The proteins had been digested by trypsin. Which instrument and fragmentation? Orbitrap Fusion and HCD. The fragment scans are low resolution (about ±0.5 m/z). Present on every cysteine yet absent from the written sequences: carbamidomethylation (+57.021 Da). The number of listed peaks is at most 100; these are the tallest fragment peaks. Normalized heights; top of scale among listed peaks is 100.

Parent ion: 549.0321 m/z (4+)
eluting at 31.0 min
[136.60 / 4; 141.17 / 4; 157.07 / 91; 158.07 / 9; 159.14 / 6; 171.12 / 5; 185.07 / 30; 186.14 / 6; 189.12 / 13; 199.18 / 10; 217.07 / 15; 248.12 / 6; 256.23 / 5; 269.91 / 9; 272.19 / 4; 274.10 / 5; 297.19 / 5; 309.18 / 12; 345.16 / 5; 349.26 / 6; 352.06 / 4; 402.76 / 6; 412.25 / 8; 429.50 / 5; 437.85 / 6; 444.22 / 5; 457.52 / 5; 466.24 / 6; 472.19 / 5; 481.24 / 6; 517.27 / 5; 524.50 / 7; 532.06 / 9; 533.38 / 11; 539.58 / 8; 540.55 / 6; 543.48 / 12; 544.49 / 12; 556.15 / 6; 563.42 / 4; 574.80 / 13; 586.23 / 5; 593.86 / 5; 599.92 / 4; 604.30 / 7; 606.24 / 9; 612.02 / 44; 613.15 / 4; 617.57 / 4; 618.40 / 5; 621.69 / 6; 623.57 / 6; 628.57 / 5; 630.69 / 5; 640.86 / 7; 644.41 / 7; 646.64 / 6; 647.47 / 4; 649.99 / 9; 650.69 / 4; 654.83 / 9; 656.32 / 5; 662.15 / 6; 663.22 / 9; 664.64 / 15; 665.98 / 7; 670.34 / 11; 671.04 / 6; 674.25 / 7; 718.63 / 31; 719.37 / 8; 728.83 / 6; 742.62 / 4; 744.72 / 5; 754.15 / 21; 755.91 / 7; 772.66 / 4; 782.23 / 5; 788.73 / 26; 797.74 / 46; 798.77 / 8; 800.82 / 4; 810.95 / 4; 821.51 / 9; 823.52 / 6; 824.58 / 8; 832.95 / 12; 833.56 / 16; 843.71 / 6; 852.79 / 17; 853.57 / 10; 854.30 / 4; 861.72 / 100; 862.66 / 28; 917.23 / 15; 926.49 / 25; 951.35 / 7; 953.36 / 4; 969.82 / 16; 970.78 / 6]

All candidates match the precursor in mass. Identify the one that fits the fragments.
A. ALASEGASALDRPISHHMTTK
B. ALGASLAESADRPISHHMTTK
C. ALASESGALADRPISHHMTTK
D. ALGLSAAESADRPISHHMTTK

Best fit: A

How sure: very strong, 99%
Labelled peaks: y16++ = 861.72 | a2+ = 157.07 | y14++ = 797.74 | y12++ = 718.63 | b2+ = 185.07 | y13++ or y6+ = 754.15 | y18++ = 969.82 | y16+++ = 574.80 | y15++ = 832.95 | y5++ = 309.18 | y14+++ = 532.06 | y2+ = 248.12 | y3+ = 349.26 | b3+ = 256.23 | b5+ = 472.19